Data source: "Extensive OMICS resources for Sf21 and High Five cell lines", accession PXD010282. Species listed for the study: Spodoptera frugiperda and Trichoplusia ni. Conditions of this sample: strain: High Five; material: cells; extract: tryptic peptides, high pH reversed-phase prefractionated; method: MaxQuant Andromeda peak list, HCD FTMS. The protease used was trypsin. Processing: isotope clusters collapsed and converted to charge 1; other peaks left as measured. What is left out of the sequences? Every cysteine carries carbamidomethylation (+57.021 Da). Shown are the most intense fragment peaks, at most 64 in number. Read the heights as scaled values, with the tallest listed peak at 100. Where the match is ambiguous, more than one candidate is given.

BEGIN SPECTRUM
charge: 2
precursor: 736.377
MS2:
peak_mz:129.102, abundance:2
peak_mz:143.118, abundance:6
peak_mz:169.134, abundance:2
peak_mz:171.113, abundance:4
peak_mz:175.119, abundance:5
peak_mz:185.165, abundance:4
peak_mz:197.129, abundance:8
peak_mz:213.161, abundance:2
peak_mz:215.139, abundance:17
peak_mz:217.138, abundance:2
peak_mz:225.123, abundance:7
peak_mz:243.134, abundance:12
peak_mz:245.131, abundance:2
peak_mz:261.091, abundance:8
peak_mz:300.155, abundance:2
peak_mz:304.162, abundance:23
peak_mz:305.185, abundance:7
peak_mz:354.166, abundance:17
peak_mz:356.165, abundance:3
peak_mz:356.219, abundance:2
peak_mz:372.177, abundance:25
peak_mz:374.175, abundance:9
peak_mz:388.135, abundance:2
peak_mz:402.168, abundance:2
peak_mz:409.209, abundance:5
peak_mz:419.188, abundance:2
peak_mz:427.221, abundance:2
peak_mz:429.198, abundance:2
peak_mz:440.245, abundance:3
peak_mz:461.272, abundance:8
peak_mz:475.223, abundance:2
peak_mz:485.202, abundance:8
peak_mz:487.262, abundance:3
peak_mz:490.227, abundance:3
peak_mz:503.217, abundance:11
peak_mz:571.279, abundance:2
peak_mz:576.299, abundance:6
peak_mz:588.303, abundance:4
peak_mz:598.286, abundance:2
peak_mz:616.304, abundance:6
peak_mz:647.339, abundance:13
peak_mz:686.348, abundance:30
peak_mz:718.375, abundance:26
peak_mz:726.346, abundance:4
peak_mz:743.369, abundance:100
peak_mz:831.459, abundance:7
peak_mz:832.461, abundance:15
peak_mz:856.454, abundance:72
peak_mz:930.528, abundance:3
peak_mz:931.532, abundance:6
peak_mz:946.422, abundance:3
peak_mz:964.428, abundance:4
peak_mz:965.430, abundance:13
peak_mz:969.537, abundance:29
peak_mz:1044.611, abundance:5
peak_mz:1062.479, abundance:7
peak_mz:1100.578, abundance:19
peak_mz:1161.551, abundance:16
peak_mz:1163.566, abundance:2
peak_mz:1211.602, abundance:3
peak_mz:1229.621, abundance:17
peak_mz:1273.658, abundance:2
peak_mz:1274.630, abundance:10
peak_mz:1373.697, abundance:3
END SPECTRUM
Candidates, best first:
  EIEMLLGPVADER | 99%
Matched intensity: 70% | Bond coverage: 10 of 12 | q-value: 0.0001 | Neutral mass: 1470.739 Da
Fragment matches: [(175.119, "y1"), (304.162, "y2"), (419.188, "y3"), (490.227, "y4"), (686.348, "y6"), (743.369, "y7"), (856.454, "y8"), (969.537, "y9"), (1100.578, "y10"), (1229.621, "y11"), (243.134, "b2"), (372.177, "b3"), (503.217, "b4"), (616.304, "b5"), (571.279, "y5-H2O"), (726.346, "y7-NH3"), (1211.602, "y11-H2O"), (225.123, "b2-H2O"), (354.166, "b3-H2O"), (598.286, "b5-H2O"), (215.139, "a2"), (475.223, "a4"), (588.303, "a5"), (143.118, "internal-LG-CO"), (169.134, "internal-PV-CO"), (171.113, "internal-LG"), (197.129, "internal-PV"), (217.138, "internal-ML-CO"), (245.131, "internal-ML"), (261.091, "internal-EM"), (356.165, "internal-IEM-H2O"), (374.175, "internal-IEM"), (487.262, "internal-IEML")]